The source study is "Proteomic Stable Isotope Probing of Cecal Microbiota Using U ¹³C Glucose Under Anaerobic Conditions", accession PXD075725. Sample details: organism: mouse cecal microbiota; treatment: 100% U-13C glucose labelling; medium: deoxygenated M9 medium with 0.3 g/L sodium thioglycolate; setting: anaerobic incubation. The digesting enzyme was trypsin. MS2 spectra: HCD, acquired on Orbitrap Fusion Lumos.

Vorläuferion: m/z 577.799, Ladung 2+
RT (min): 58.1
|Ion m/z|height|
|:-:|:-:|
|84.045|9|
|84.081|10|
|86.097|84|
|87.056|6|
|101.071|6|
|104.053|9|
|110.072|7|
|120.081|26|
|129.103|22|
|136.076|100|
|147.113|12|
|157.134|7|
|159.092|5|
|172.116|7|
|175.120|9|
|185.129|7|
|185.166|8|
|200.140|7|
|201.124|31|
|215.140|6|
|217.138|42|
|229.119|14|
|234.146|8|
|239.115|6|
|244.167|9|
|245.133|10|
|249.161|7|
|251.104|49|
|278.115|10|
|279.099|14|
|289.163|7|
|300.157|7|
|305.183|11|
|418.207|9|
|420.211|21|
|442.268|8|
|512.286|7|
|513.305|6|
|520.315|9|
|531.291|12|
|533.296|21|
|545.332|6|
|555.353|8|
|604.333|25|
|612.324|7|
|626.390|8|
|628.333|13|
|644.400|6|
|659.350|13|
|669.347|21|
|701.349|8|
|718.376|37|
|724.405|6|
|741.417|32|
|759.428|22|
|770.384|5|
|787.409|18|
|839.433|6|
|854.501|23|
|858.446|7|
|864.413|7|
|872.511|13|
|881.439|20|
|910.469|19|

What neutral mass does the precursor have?
A neutral mass of 1153.583 Da follows from (m/z − 1.00728) × 2.

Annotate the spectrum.
147.113 y1+ +K, 520.315 y4+ +PYL, 724.405 y6+ +GF, 839.433 y7+ +D, 910.469 y8+ +A, 512.286 y9++ +L, 245.133 b2+ +ML, 129.103 y1-H2O+, 217.138 a2+, 300.157 int. LAD, 84.081 imm K-NH3, 86.097 imm L/I, 104.053 imm M, 120.081 imm F, 136.076 imm Y

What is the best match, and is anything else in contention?
MLADGFPYLK 99%
Probable co-eluting peptide: RPDKDAQLVAENIAQQLENR, charge 4, m/z 577.81; its peaks: 175.120 y1+, 289.163 y2+, 418.207 y3+, 531.291 y4+, 659.350 y5+, 787.409 y6+, 858.446 y7+